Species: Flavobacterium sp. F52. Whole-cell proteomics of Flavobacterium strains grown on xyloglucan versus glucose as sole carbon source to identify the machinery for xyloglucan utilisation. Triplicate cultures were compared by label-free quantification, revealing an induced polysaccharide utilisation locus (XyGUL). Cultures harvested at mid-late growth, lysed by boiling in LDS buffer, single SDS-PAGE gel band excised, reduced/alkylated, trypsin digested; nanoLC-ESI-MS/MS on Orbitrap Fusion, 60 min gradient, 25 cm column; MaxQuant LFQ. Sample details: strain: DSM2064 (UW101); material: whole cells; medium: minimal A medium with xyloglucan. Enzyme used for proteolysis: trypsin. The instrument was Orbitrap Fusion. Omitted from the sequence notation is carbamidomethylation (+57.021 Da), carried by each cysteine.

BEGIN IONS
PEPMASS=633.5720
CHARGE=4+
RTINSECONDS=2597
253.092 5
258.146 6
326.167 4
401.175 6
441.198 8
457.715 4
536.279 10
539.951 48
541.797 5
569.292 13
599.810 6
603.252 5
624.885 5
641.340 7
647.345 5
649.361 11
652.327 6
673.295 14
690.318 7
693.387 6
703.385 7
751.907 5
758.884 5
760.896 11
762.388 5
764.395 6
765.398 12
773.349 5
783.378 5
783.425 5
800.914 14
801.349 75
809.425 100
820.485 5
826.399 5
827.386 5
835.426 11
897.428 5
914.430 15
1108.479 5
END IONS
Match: TTHDFAQIPDIDKTLADLFNQK
Estimated confidence: high
Molecular formula: C113H175N29O37; Theoretical neutral mass: 2530.2704 Da
Labelled peaks: int HD at 253.092, y2-17 at 258.146, int IPD at 326.167, b7^2 at 401.175, int PDID at 441.198, b8^2 at 457.715, y4 at 536.279, y14^3 at 539.951, int PDIDK at 569.292, y5 at 649.361, b6 at 673.295, y12^2 at 703.385, y13^2 at 760.896, y6 at 764.395, a7 at 773.349, b14-18^2 at 783.378, y14-17^2 at 800.914, b7 at 801.349, y14^2 at 809.425, y7 at 835.426, b8 at 914.430